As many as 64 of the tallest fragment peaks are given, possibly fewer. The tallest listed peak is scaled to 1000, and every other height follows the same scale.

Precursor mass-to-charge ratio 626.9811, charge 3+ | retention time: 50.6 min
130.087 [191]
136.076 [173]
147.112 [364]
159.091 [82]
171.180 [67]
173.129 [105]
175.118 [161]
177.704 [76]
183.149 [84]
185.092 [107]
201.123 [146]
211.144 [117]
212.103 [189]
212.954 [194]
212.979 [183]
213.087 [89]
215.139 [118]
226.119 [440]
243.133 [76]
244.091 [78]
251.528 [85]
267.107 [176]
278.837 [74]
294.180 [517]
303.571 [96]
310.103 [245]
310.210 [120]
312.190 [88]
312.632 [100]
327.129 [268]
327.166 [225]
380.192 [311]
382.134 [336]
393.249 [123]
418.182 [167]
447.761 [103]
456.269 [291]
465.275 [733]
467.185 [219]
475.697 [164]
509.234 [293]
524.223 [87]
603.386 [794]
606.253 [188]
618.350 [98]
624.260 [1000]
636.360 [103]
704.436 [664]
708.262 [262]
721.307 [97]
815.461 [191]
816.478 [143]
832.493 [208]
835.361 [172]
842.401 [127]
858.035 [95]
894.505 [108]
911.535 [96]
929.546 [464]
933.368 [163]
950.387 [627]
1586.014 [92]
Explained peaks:
147.11,y1
294.18,y2
393.25,y3
603.39,y5
704.44,y6
832.49,y7
929.55,y8
465.28,y8++
243.13,b2
380.19,b3
509.23,b4
624.26,b5
312.63,b5++
721.31,b6
835.36,b7
418.18,b7++
950.39,b8
475.70,b8++
524.22,b9++
130.09,y1-NH3
815.46,y7-NH3
911.54,y8-H2O
456.27,y8-H2O++
606.25,b5-H2O
933.37,b8-NH3
467.19,b8-NH3++
215.14,a2
183.15,int. PL-CO
185.09,int. DP-CO
211.14,int. PL
212.10,int. PN
213.09,int. DP
226.12,int. PQ
267.11,int. EH
310.21,int. PLV
312.19,int. TPL
327.13,int. DPN
327.17,int. PQT
382.13,int. HED
Possible sequences:
* LEHEDPNDPQTPLVFK (very high)
Elemental formula: C84H127N21O28; Calculated mass: 1877.9159 Da; Error: +2.9 ppm

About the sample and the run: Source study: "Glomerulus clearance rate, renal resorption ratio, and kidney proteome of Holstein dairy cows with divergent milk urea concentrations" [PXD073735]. This one is from Bos taurus. Recorded for this sample: strain: German Holstein; material: kidney cortex and medulla; medium: total mixed ration, 15% crude protein. The protease used was trypsin. Instrument: Q Exactive HF.